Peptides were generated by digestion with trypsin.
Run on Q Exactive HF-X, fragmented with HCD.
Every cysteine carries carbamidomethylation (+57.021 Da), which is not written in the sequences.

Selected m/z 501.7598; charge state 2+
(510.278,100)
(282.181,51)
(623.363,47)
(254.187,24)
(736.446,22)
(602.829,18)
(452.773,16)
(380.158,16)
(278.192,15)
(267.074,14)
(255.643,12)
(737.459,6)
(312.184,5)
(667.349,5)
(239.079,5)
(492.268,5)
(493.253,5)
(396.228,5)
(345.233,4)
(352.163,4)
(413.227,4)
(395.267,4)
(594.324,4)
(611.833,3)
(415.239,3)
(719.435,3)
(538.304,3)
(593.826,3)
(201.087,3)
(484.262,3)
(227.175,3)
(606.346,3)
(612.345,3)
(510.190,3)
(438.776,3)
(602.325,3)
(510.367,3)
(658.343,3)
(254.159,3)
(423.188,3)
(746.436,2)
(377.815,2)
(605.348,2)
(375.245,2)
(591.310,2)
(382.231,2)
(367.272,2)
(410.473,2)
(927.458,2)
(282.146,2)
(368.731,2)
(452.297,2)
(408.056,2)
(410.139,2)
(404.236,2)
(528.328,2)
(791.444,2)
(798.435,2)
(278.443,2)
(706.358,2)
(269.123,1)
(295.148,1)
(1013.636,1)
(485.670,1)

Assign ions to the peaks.
413.227,y3
510.278,y4
255.643,y4²⁺
623.363,y5
736.446,y6
368.731,y6²⁺
267.074,b2
380.158,b3
295.148,y2-NH3
492.268,y4-H2O
605.348,y5-H2O
282.181,b3-H3PO4
395.267,b4-H3PO4
239.079,a2
352.163,a3
452.773,p-H3PO4²⁺
227.175,LL internal

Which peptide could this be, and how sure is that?
S[Phospho]VLLPTHR
Reliability: near certain, 99%
Close rivals: nothing close

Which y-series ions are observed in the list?
y3, y4, y5 and y6.